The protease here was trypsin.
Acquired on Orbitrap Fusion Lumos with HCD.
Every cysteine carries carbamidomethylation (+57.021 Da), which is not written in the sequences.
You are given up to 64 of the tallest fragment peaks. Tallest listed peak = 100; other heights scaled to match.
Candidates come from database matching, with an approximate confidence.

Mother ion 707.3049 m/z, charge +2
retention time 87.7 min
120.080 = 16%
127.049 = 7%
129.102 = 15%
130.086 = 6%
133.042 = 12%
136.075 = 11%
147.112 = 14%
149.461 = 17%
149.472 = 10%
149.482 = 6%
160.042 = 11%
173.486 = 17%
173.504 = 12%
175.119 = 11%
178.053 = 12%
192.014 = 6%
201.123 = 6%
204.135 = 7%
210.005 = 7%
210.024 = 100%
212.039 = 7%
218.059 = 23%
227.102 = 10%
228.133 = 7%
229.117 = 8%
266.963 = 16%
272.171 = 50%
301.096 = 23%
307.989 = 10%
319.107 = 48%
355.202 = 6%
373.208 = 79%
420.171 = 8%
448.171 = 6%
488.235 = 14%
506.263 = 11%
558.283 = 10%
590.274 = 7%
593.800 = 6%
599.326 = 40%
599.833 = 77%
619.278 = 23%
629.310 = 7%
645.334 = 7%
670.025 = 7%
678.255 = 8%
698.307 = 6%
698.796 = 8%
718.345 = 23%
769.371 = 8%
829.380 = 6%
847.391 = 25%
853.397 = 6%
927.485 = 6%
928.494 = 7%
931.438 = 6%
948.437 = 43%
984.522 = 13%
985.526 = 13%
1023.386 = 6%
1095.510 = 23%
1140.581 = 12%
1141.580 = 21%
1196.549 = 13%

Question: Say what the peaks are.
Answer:
147.112 → y1 +K
373.208 → y3 +PE
488.235 → y4 +D
619.278 → y5 +M
718.345 → y6 +V
847.391 → y7 +E
948.437 → y8 +T
1095.510 → y9 +F
1196.549 → y10 +T
218.059 → b2 +CG
319.107 → b3 +T
129.102 → y1-H2O
130.086 → y1-NH3
355.202 → y3-H2O
829.380 → y7-H2O
590.274 → y10-NH3++
301.096 → b3-H2O
448.171 → b4-H2O
678.255 → b6-H2O
1023.386 → b9-H2O
133.042 → a1
698.307 → precursor-H2O++
698.796 → precursor-NH3++
201.123 → EV-CO internal
227.102 → PE internal
229.117 → EV internal
120.080 → F immonium

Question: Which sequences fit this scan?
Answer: CGTFTEVMDPEK (confidence 0.99)